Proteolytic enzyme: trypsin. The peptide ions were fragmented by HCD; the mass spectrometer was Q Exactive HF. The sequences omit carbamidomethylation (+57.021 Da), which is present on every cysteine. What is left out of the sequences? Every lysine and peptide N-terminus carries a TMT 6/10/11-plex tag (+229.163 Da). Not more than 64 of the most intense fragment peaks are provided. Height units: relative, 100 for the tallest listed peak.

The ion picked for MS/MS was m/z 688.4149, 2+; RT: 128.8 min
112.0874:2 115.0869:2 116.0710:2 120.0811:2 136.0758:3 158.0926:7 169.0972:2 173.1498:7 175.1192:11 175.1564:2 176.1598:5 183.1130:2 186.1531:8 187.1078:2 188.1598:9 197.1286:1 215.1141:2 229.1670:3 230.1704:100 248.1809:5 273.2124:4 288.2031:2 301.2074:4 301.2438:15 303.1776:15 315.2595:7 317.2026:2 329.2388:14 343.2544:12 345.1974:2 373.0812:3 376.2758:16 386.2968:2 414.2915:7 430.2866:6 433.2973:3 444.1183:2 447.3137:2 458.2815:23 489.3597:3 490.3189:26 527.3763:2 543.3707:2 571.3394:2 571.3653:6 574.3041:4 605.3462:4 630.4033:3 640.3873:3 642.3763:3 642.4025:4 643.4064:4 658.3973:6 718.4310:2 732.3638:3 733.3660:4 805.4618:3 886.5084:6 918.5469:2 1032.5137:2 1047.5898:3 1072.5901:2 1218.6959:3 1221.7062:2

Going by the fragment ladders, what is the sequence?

Precursor (2+) at m/z 688.4149: neutral mass 1374.815 Da.

The y series is read from the C-terminus and starts from water plus a proton (19.018):
y1 376.2758: +357.2580 = K(+229.16)
y2 433.2973: +57.0215 = G
y3 490.3189: +57.0216 = G
y4 605.3462: +115.0273 = D
y5 718.4310: +113.0848 = L/I
y6 805.4618: +87.0308 = S
y7 918.5469: +113.0851 = L/I
y8 1047.5898: +129.0429 = E
The gap from the last y ion to the whole peptide (MH+) is 328.23, which corresponds to V with the terminal +229.16

Stepping through the b ions from the N-terminus, beginning from a proton (1.007):
b1 329.2388: +328.2315 = V with the terminal +229.16
b2 458.2815: +129.0427 = E
b3 571.3653: +113.0838 = L/I
b4 658.3973: +87.0320 = S
b6 886.5084: +228.1111 = a mass that would fit D + L/I, or E + V, or M + P
Taking water and the last b ion from MH+ leaves 471.30 = a mass that would fit K(+229.16) + N

The match is VELSLDGGK (calculated mass 1374.812 Da). The mass differences alone cannot distinguish L from I.

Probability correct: 0.99
Peak annotations: 376.2758 -> y1 | 433.2973 -> y2 | 490.3189 -> y3 | 605.3462 -> y4 | 303.1776 -> y4^2 | 718.4310 -> y5 | 805.4618 -> y6 | 918.5469 -> y7 | 1047.5898 -> y8 | 329.2388 -> b1 | 458.2815 -> b2 | 571.3653 -> b3 | 658.3973 -> b4 | 886.5084 -> b6 | 640.3873 -> b4-H2O | 301.2438 -> a1 | 430.2866 -> a2 | 543.3707 -> a3 | 630.4033 -> a4 | 230.1704 -> whole tag